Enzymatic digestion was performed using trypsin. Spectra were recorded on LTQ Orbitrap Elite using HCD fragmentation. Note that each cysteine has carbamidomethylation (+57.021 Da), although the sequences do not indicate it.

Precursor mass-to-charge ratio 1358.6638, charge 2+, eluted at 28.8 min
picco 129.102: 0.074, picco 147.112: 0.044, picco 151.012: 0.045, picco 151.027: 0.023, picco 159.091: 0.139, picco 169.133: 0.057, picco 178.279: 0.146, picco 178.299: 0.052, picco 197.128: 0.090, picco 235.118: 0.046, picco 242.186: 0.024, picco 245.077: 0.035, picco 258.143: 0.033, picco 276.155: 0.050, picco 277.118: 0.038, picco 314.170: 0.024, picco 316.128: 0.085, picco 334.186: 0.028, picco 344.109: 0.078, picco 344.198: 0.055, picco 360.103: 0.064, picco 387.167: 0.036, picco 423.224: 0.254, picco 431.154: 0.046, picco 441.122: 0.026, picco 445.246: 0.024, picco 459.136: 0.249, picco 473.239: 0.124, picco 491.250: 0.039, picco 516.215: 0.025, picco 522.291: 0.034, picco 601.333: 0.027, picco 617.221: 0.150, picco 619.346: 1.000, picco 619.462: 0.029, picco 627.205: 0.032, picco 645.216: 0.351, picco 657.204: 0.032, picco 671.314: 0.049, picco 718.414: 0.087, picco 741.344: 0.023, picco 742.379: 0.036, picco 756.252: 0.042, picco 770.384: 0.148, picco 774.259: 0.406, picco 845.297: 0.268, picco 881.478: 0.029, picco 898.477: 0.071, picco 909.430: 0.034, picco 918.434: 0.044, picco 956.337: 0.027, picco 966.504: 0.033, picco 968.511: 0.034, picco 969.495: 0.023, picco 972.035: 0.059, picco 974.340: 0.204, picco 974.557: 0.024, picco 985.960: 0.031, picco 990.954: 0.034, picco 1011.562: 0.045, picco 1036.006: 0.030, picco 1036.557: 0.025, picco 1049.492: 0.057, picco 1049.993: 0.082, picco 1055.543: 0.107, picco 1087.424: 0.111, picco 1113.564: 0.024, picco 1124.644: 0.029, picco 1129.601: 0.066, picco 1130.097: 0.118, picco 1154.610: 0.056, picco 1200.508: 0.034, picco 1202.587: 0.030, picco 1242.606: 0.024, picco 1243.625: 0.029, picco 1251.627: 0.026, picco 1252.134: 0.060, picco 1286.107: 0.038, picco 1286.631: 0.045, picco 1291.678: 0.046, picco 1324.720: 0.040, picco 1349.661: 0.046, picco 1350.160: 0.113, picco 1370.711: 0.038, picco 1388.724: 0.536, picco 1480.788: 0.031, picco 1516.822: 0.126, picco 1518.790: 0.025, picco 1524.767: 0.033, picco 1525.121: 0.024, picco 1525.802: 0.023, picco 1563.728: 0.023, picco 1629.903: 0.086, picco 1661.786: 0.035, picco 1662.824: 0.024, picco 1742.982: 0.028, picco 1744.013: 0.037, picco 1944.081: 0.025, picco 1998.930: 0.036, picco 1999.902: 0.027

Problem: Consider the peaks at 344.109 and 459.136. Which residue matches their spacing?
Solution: Observed 115.027, residue mass 115.027, matched to aspartate (D).

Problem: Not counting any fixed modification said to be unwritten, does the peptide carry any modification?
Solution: Yes, it is modified: acetylation on the N-terminus.

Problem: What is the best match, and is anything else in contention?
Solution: [Acetyl]-GDEDWEAEILKPHVSSYVPVFEK
Reliability: 0.99
Not ruled out: none found

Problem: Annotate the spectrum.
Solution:
y1	147.112
y2	276.155
y3	423.224
y4	522.291
y5	619.346
y6	718.414
y7	881.478
y8	968.511
y9	1055.543
y10	1154.610
y11	1291.678
y12	1388.724
y13	1516.822
y14	1629.903
y15	1742.982
y17++	972.035
y18++	1036.557
y19++	1129.601
y21++	1251.627
b3	344.109
b4	459.136
b5	645.216
b6	774.259
b7	845.297
b8	974.340
b9	1087.424
b10	1200.508
b14	1661.786
b16++	918.434
b18++	1049.492
y1-H2O	129.102
y2-H2O	258.143
y5-H2O	601.333
y12-H2O	1370.711
b4-H2O	441.122
b5-H2O	627.205
b6-H2O	756.252
b16-H2O++	909.430
b17-H2O++	990.954
a5	617.221
parent-H2O++	1349.661
parent-NH3++	1350.160
int. VP-CO	169.133
int. VP	197.128
int. PH	235.118
int. LK	242.186
int. DE	245.077
int. FE	277.118
int. AEI	314.170
int. WE	316.128
int. PHV	334.186
int. PVF	344.198
int. DED	360.103
int. WEA	387.167
int. EDW	431.154
int. PVFE	473.239
int. PHVSSY	671.314
imm. W	159.091
b18++ isotope	1049.993
y19++ isotope	1130.097
y21++ isotope	1252.134